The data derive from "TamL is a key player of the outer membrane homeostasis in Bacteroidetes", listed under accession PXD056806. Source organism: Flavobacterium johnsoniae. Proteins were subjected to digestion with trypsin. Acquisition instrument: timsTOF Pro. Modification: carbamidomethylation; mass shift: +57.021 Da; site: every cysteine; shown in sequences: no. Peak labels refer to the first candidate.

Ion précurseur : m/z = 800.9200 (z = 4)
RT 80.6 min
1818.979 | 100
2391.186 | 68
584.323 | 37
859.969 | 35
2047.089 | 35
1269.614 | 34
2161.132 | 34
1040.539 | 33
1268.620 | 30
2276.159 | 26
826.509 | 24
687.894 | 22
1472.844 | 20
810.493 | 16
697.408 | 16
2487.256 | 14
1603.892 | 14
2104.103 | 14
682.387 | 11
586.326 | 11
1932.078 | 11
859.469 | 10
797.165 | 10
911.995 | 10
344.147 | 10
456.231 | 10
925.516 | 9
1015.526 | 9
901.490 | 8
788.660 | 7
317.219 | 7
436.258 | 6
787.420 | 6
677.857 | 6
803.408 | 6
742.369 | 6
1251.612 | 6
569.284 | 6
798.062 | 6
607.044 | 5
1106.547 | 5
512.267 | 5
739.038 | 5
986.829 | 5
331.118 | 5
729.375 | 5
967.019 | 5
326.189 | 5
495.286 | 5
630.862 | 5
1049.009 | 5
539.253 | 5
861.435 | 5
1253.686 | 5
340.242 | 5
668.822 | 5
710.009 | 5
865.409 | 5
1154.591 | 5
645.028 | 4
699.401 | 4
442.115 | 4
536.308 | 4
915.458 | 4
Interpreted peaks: y3 317.219, internal LDD 344.147, b4-NH3 436.258, internal PLNM 456.231, y9++ 495.286, b9-NH3++ 512.267, b11-NH3++ 569.284, b5 584.323, y11++ 630.862, b6 697.408, b14++ 742.369, b7 810.493, y8 826.509, y15++ 859.469, y16-NH3++ 901.490, b8 925.516, y18-NH3++ 1015.526, b9 1040.539, b20++ 1106.547, b11 1154.591, b12-H2O 1251.612, b12 1269.614, y13 1472.844, y14 1603.892, y16 1818.979, y17 1932.078, y18 2047.089, y19 2104.103, y20 2161.132, y21 2276.159, y22 2391.186, y23-NH3 2487.256
First choice: KPLNMILDDGGDLTNMVIDRYPELVAGIK
Certainty: firm
Theoretical neutral mass: 3199.6621 Da
Explained intensity: 70%
Bonds covered: 16 of 28
Protein: Adenosylhomocysteinase (ahcY, A5FJK3)
Protein positions: 129-157
Species: Flavobacterium johnsoniae
Observed mass: 3199.651 Da